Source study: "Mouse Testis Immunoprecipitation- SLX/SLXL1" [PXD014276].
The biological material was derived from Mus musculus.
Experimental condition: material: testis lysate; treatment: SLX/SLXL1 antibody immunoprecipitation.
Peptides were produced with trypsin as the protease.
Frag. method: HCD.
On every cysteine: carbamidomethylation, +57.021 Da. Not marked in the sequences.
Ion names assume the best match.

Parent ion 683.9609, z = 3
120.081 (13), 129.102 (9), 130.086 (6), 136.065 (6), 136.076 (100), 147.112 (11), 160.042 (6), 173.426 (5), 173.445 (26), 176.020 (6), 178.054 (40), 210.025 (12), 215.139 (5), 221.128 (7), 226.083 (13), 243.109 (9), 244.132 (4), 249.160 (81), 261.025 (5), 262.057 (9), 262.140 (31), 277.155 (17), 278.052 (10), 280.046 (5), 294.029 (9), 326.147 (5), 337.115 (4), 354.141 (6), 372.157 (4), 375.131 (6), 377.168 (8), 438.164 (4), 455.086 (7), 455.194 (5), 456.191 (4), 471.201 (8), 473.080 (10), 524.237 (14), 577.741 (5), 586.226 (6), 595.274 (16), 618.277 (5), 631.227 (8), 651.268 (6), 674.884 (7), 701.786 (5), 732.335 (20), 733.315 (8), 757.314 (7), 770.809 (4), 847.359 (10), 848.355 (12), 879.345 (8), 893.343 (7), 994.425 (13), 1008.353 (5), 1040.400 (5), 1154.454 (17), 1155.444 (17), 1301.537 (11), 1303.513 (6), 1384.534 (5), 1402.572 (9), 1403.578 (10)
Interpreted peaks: 120.081 Imm-F, 129.102 y1-H2O, 130.086 y1-NH3, 136.076 Imm-Y, 147.112 y1, 243.109 NQ internal, 244.132 y2-H2O, 249.160 a2, 262.140 y2, 277.155 b2, 377.168 y3, 471.201 FDHA internal, 524.237 y4, 577.741 y9^2, 595.274 y5, 651.268 y10^2, 701.786 y11^2, 732.335 y6, 757.314 y12-NH3^2, 847.359 y7, 994.425 y8, 1154.454 y9, 1301.537 y10, 1402.572 y11, 1403.578 y11+i
Peptide call: YLENQTFCFDHAFDDK (confident, 99%)
Share of listed intensity explained: 58%; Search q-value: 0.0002; Protein: Kinesin-like protein KIF2B (Kif2b, Q8C0N1); Location: 258-273; Observed mass: 2048.861 Da